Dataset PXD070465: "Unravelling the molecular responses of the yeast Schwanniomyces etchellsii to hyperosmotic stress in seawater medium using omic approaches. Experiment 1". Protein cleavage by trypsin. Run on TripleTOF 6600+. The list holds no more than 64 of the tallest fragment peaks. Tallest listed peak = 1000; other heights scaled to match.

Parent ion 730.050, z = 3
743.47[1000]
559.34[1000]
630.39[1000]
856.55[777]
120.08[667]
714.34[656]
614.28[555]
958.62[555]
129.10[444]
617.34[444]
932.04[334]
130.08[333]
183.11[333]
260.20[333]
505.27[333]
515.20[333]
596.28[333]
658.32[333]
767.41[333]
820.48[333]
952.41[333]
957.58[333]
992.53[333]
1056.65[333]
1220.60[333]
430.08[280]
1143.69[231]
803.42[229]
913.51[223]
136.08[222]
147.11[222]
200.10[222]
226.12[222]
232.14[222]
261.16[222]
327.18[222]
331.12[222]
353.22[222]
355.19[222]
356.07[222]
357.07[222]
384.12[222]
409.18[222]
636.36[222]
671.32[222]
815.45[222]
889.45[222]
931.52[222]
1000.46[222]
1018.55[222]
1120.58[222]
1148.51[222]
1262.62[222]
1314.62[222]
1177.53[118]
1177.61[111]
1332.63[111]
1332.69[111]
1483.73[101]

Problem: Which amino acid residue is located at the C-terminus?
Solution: K, lysine.

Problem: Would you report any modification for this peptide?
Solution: Negative.

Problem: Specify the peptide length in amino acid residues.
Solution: Residue count: 22.

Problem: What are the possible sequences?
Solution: AQDAEVGDGTTSVTILAGELLK
How sure: very strong
Alternative assignments: nothing close

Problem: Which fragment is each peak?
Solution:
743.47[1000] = y7+
559.34[1000] = y5+
630.39[1000] = y6+
856.55[777] = y8+
120.08[667] = ?
714.34[656] = ?
614.28[555] = b6+
958.62[555] = ?
129.10[444] = y1-H2O+
617.34[444] = ?
932.04[334] = ?
130.08[333] = ?
183.11[333] = ?
260.20[333] = y2+
505.27[333] = ?
515.20[333] = b5+
596.28[333] = b6-H2O+
658.32[333] = ?
767.41[333] = ?
820.48[333] = ?
952.41[333] = ?
957.58[333] = y9+
992.53[333] = ?
1056.65[333] = y10+
1220.60[333] = ?
430.08[280] = ?
1143.69[231] = y11+
803.42[229] = ?
913.51[223] = ?
136.08[222] = ?
147.11[222] = y1+
200.10[222] = b2+
226.12[222] = ?
232.14[222] = ?
261.16[222] = ?
327.18[222] = ?
331.12[222] = internal GDGT
353.22[222] = ?
355.19[222] = ?
356.07[222] = ?
357.07[222] = ?
384.12[222] = ?
409.18[222] = ?
636.36[222] = ?
671.32[222] = ?
815.45[222] = ?
889.45[222] = ?
931.52[222] = ?
1000.46[222] = ?
1018.55[222] = ?
1120.58[222] = ?
1148.51[222] = ?
1262.62[222] = ?
1314.62[222] = ?
1177.53[118] = ?
1177.61[111] = ?
1332.63[111] = ?
1332.69[111] = ?
1483.73[101] = ?